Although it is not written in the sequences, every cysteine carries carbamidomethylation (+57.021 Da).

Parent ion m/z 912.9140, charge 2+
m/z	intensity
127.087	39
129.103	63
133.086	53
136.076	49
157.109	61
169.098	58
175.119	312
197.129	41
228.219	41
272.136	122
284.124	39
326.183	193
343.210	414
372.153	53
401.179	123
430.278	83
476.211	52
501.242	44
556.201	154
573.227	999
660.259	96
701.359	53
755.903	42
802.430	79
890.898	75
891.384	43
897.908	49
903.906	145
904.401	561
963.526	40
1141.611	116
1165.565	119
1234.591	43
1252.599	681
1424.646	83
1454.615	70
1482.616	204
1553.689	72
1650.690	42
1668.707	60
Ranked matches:
  RDEGDSPGFYGATEPAR | 99%
Modified residues: none
Molecular formula: C77H113N23O29
Calculated monoisotopic mass: 1823.8075 Da
Precursor mass error: +3.3 ppm
Bonds covered: 8 of 16
Protein: Putative Vitamin B12 transporter BtuB (NITINOP_2550, A0A0S4L0I7)
Residues: 379-395
Observed mass: 1823.813 Da
Order taken from the database: G4-D5, P7-Y10, G11-E14, P15-A16
Annotated peaks:
* 136.08 = immonium Y
* 157.11 = y1-H2O
* 169.10 = int. PA
* 175.12 = y1
* 272.14 = b2
* 326.18 = y3-NH3
* 343.21 = y3
* 401.18 = b3
* 556.20 = b5-NH3
* 573.23 = b5
* 660.26 = b6
* 701.36 = y7
* 903.91 = p-H2O²⁺
* 904.40 = p-NH3²⁺
* 1165.57 = y11
* 1234.59 = y12-H2O
* 1252.60 = y12
* 1424.65 = y14
* 1454.62 = a14
* 1482.62 = b14
* 1553.69 = y15
* 1668.71 = y16

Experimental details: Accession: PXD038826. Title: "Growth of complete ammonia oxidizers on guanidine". This sample is of Candidatus Nitrospira inopinata origin. Digest: trypsin. Mass spectrometer Q Exactive HF, fragmentation HCD.